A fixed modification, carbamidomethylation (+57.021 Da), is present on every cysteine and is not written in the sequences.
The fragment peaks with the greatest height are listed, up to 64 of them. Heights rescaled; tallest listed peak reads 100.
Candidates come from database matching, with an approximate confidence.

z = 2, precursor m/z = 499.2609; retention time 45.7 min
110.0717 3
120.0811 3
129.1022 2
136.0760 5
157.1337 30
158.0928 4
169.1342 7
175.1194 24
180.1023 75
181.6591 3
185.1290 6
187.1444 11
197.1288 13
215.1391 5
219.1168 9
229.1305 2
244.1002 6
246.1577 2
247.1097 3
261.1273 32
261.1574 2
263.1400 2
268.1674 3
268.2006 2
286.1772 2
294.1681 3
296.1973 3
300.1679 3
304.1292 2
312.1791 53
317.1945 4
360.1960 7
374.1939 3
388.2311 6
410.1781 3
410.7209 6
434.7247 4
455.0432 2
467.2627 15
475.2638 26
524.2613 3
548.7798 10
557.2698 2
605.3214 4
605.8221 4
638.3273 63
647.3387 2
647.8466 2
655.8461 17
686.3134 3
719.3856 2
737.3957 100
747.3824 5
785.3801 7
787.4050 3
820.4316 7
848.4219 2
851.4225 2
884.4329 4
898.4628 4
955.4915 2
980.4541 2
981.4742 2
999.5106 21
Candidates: {"LM[Oxidation]VYSAAAR": "99%"}
Formula: C43H72N12O13S; Intensity explained: 51%; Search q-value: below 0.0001; Protein match: Probable acyl-CoA dehydrogenase FadE25 (fadE25, P9WQG1)
Peak annotations: immonium Y 136.0760, y1-NH3 158.0928, y1 175.1194, b2-CH4SO 197.1288, M[Oxidation]V-CO internal 219.1168, y2-NH3 229.1305, y2 246.1577, M[Oxidation]V internal 247.1097, b2 261.1273, VY internal 263.1400, b3-CH4SO 296.1973, y3-NH3 300.1679, y3 317.1945, b3 360.1960, y4 388.2311, M[Oxidation]VY internal 410.1781, precursor-CH4SO 2+ 467.2627, y5 475.2638, y6 638.3273, y7-H2O 719.3856, y7 737.3957, y8-CH4SO 820.4316, y8 884.4329

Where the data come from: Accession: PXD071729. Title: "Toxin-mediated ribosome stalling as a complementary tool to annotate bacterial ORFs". The biological material was derived from Mycobacterium tuberculosis H37Rv. Cleavage enzyme: trypsin. The instrument in this experiment was Orbitrap Eclipse.